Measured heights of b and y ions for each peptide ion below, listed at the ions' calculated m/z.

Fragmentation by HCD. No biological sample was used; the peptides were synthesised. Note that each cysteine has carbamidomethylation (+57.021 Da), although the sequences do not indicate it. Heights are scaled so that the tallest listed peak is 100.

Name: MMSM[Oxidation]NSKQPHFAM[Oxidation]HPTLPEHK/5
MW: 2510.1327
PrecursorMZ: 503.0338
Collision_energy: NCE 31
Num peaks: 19
147.11 45 y1+
263.09 11 b2+
284.17 48 y2+
411.23 100 y7++
479.76 5 y8++
510.27 68 y4+
519.93 6 y13+++
553.28 7 y9++
588.80 7 y10++
623.35 28 y5+
634.32 8 y16+++
662.33 18 y11++
672.34 18 y17+++
721.35 10 y18+++
724.40 19 y6+
743.33 6 b19+++
750.36 15 y19+++
779.39 13 y13++
821.45 22 y7+

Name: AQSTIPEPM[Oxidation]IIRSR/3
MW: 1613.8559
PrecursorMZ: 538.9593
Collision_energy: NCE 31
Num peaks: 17
175.12 3 y1+
200.10 34 b2+
262.15 1 y2+
287.14 5 b3+
388.18 1 b4+
418.25 1 y3+
444.76 21 y7++
501.27 1 b5+
509.28 6 y8++
531.34 1 y4+
557.81 100 y9++
614.35 13 y10++
664.87 16 y11++
708.39 79 y12++
772.42 1 y13++
888.51 1 y7+
1114.60 1 y9+

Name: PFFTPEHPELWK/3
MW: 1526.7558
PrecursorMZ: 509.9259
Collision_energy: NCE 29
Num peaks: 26
147.11 19 y1+
245.13 43 b2+
333.19 10 y2+
336.69 17 y5++
392.20 9 b3+
405.22 12 y6++
428.70 16 b7++
446.28 6 y3+
469.74 2 y7++
493.24 9 b4+
518.27 100 y8++
541.75 5 b9++
568.79 37 y9++
575.32 3 y4+
598.29 6 b10++
642.32 30 y10++
672.37 47 y5+
691.33 3 b11++
715.86 28 y11++
719.34 8 b6+
809.43 9 y6+
856.40 3 b7+
938.47 2 y7+
1035.53 26 y8+
1136.57 5 y9+
1195.58 2 b10+

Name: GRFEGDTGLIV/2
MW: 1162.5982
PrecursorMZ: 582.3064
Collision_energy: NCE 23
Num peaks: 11
118.09 5 y1+
231.17 21 y2+
410.68 3 b8++
467.22 22 b9++
490.24 2 b4+
523.77 12 b10++
662.29 3 b6+
763.34 1 b7+
820.36 17 b8+
933.44 100 b9+
1046.53 12 b10+

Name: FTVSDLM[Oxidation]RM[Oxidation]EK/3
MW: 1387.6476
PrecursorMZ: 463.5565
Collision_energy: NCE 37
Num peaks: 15
147.11 100 y1+
249.12 83 b2+
276.16 22 y2+
420.21 45 y6++
423.19 15 y3+
477.72 16 y7++
521.24 72 y8++
570.77 26 y9++
579.29 31 y4+
621.30 20 y10++
663.33 30 b6+
726.33 11 y5+
839.41 21 y6+
954.44 18 y7+
1041.47 46 y8+

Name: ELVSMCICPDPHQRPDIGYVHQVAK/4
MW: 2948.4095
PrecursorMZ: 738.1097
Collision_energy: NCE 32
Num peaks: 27
147.11 9 y1+
159.11 3 y3++
218.15 4 y2+
243.13 44 b2+
317.22 3 y3+
342.20 6 b3+
429.23 2 b4+
445.28 6 y4+
549.96 2 y14+++
582.31 27 y15+++
653.01 13 y17+++
691.88 3 y12++
706.35 18 y18+++
744.04 4 y19+++
755.91 7 y13++
797.39 16 y20+++
824.44 5 y14++
841.07 5 y21+++
870.08 5 y22+++
872.97 100 y15++
903.10 3 y23+++
930.48 3 y16++
979.01 58 y17++
1059.02 33 y18++
1115.56 15 y19++
1195.58 8 y20++
1226.65 4 y11+

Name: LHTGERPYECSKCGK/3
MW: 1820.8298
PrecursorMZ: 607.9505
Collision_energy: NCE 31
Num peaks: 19
147.11 2 y1+
204.13 5 y2+
251.15 58 b2+
347.69 1 b6++
352.20 5 b3+
364.16 10 y3+
492.26 1 y4+
579.29 1 y5+
642.79 2 y10++
707.32 1 y11++
729.84 1 b12++
735.83 22 y12++
739.32 2 y6+
786.35 100 y13++
809.86 1 b13++
838.37 2 b14++
854.88 5 y14++
868.37 1 y7+
1128.48 2 y9+

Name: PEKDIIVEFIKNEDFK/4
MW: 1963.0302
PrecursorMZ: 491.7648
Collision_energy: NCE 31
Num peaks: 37
147.11 23 y1+
227.10 7 b2+
235.62 9 b4++
292.16 22 b5++
294.18 100 y2+
347.52 2 y8+++
348.70 16 b6++
355.20 8 b3+
390.70 5 y6++
398.23 6 b7++
409.21 5 y3+
423.56 3 y10+++
447.24 9 y7++
462.76 9 b8++
470.22 24 b4+
520.77 40 y8++
536.29 4 b9++
557.63 5 b14+++
579.99 2 y14+++
583.31 43 b5+
585.30 55 y9++
623.00 2 y15+++
634.83 96 y10++
652.29 24 y5+
691.37 14 y11++
696.39 24 b6+
747.91 3 y12++
778.42 3 b13++
780.39 26 y6+
795.46 4 b7+
805.43 4 y13++
835.94 4 b14++
893.47 11 y7+
924.50 4 b8+
1040.54 11 y8+
1071.57 3 b9+
1169.58 4 y9+